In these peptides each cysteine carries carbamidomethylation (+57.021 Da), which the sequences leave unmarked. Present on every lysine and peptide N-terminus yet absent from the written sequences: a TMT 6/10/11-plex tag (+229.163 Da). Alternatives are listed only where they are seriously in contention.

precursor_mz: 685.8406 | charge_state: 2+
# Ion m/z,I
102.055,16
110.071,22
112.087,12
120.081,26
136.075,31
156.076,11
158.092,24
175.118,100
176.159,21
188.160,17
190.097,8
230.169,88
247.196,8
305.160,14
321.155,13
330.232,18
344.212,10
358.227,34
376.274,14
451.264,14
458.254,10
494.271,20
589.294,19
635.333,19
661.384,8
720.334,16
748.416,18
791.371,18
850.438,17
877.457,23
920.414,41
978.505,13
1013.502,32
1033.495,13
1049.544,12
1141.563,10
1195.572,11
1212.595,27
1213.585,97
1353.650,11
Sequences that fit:
1. NNMMAEIYR (firm)
Modifications: only the fixed ones; Elemental formula: C55[13C]4H96N15[15N]O17S2; Intensity explained: 45%; Cleavages seen: 8 of 8; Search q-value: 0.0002; Protein: Bleomycin hydrolase (NEMVEDRAFT_v1g86594, A7RM23); Position in protein: 213-221; Taxon: Nematostella vectensis; Neutral mass: 1369.667 Da; Residues whose order the peaks leave open: none
Peak labels:
102.055: immonium E
112.087: immonium R-NH3
136.075: immonium Y
158.092: y1-NH3
175.118: y1
230.169: cleaved tag
321.155: y2-NH3
344.212: b1
451.264: y3
458.254: b2
589.294: b3
720.334: b4
791.371: b5
920.414: b6
1033.495: b7

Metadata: The sample comes from Nematostella vectensis. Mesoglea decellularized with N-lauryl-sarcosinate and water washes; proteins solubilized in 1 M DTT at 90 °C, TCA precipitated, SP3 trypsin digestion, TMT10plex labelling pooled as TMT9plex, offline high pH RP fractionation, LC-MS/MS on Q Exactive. Enzymatic digestion was performed using trypsin. Spectrometer: Q Exactive.